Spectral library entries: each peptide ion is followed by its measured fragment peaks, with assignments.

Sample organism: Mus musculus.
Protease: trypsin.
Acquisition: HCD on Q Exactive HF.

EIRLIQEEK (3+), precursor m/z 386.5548
101.071 19 immonium Q
102.056 17 a1
110.072 14
112.087 5 immonium R-NH3
115.087 6
120.081 29
126.055 7
129.066 8
129.102 66 y1-H2O
130.086 44 y1-NH3
136.076 6
147.113 69 y1
156.077 6
173.128 90
175.119 6
185.165 7
187.145 7
197.129 8
199.180 6
201.123 12
205.064 9
213.088 5
215.139 9 a2
216.859 30
240.099 10
240.133 12
241.082 11
244.166 17
246.181 5
258.145 26 y2-H2O
260.198 13
276.155 20 y2
290.202 13
301.322 11
326.173 4
336.194 6
369.141 5
381.225 82 b3-H2O
383.218 7
395.243 5
399.235 8 b3
405.198 7 y3
433.584 5
458.268 8 y7++
466.313 58
470.925 5
476.597 9
479.787 42
494.308 100 b4-H2O
496.303 13
498.221 8
511.337 11 int(RLIQ)
512.325 10
515.243 15 y4-H2O
516.230 60 y4-NH3
533.257 16 y4
579.398 13
586.294 13
607.392 22 b5-H2O
624.420 7
671.384 10
699.377 26
784.463 10
812.464 15
Confidence: firm, 99%

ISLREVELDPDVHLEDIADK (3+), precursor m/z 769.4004
101.071 10
102.056 6 immonium E
110.072 42 immonium H
120.081 20
129.103 28 y1-H2O
130.086 23 y1-NH3
134.993 5
136.076 17
147.113 36 y1
159.092 5
166.061 5
171.113 5
173.129 7 a2
183.113 7 b2-H2O
201.124 11 b2
212.104 5
213.087 18 int(DP)
215.140 6
219.149 5
226.119 10
234.145 5
237.134 10 int(VH)
244.129 5 y2-H2O
251.152 7 int(HL)
262.139 21 y2
301.309 21
301.352 8
333.177 11 y3
446.264 17 y4
449.219 5
470.740 34 y8++
495.222 5 int(HLED)
520.274 29 y9++
528.287 6 b9++
561.292 7 y5
626.315 82 y11++
657.339 5
690.334 19 y6
701.647 6
731.419 10
752.397 21 b13++
761.390 5
764.056 6
795.388 5
803.411 31 y7
806.372 8
808.938 5 b14++
827.462 11 b7
860.449 6
873.455 7 b15++
886.410 5
892.463 5
895.498 6
896.504 6
930.969 21 b16++
940.476 22 y8
987.503 7 b17++
989.505 8
990.496 7
1055.572 100 b9
1080.542 11 b19++
1105.515 10
1267.658 27 b11
1366.734 15 b12
Confidence: firm, 99%

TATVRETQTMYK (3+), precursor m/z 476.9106
101.071 21 immonium Q
102.055 5 immonium E
104.053 10 immonium M
110.071 13
120.081 12
127.087 21
129.102 42 y1-H2O
130.086 27 y1-NH3
136.076 40 immonium Y
143.118 8
145.097 100 a2
145.109 7
147.113 47 y1
147.644 4
155.082 16 b2-H2O
173.092 37 b2
173.128 7 int(TV-CO)
201.122 6 int(TV)
212.102 4
216.183 4
217.328 13
217.353 66
223.108 11
226.116 5
234.144 6
248.159 5
301.297 7
301.339 19
310.176 23 y2
326.162 6
335.709 7
343.184 7
441.213 7 y3
457.556 7
511.756 7
537.287 5
542.262 5 y4
578.297 11 y9++
585.774 6
593.294 10
620.307 8 y10-NH3++
625.287 5
628.819 87 y10++
636.805 13
642.311 6
655.331 12 y11-H2O++
658.278 9
664.338 28 y11++
816.422 10
919.466 8
947.457 18
1082.516 6
Confidence: firm, 99%